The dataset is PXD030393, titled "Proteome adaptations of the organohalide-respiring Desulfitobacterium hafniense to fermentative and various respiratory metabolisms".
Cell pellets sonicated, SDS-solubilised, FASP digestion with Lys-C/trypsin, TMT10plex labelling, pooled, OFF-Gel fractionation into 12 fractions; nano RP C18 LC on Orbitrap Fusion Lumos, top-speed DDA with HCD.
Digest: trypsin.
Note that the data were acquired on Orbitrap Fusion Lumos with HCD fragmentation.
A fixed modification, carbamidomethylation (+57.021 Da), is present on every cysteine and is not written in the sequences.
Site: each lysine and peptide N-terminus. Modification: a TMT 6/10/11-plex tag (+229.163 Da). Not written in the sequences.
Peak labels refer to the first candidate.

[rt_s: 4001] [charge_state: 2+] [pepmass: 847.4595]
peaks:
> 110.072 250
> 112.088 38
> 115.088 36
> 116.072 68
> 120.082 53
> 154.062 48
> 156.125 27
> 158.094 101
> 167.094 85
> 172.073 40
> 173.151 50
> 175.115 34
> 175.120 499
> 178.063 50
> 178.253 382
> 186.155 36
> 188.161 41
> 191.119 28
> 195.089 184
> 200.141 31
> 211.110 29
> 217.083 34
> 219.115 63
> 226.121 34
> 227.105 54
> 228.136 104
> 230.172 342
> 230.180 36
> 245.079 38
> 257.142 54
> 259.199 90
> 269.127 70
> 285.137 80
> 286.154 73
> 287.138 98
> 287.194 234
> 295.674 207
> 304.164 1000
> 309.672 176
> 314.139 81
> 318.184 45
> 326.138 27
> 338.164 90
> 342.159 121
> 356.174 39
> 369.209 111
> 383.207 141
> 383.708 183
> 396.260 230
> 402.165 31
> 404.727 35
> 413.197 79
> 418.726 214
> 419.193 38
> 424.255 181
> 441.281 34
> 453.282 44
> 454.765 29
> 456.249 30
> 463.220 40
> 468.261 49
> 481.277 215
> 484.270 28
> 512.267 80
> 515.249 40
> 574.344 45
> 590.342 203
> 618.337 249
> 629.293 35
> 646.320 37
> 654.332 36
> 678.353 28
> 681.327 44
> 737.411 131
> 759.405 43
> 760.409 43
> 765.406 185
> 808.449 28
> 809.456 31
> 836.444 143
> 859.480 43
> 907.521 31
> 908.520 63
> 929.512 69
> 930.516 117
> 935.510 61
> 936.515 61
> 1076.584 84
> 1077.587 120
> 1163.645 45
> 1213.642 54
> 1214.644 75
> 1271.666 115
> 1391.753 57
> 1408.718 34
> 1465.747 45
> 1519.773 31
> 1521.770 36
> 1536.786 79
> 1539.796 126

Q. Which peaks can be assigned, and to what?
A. 175.120 -> y1 +R, 304.164 -> y2 +E, 419.193 -> y3 +D, 646.320 -> y5 +NL, 759.405 -> y6 +L, 929.512 -> y8 +AV, 1076.584 -> y9 +F, 1213.642 -> y10 +H, 287.194 -> b1 +G, 424.255 -> b2 +H, 481.277 -> b3 +G, 618.337 -> b4 +H, 765.406 -> b5 +F, 836.444 -> b6 +A, 418.726 -> b6^2, 935.510 -> b7 +V, 468.261 -> b7^2, 760.409 -> b12^2, 158.094 -> y1-17, 286.154 -> y2-18, 287.138 -> y2-17, 402.165 -> y3-17, 515.249 -> y4-17, 629.293 -> y5-17, 259.199 -> a1, 396.260 -> a2, 453.282 -> a3, 590.342 -> a4, 737.411 -> a5, 808.449 -> a6, 907.521 -> a7, 167.094 -> HG-28 internal, 191.119 -> FA-28 internal, 195.089 -> HG internal, 200.141 -> LN-28 internal, 217.083 -> DE-28 internal, 219.115 -> FA internal, 228.136 -> LN internal, 245.079 -> DE internal, 257.142 -> HF-28 internal, 285.137 -> HF internal, 318.184 -> FAV internal, 342.159 -> GHF internal, 356.174 -> HFA internal, 413.197 -> GHFA internal, 456.249 -> LNLD internal, 110.072 -> imm H, 112.088 -> imm R-17, 120.082 -> imm F, 230.172 -> cleaved tag, 936.515 -> b7 isotope, 1214.644 -> y10 isotope

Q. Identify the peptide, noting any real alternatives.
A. GHGHFAVLNLDER - secure

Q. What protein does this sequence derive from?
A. Xanthine dehydrogenase (Dhaf_3138, B8G0A0), residues 175 to 187.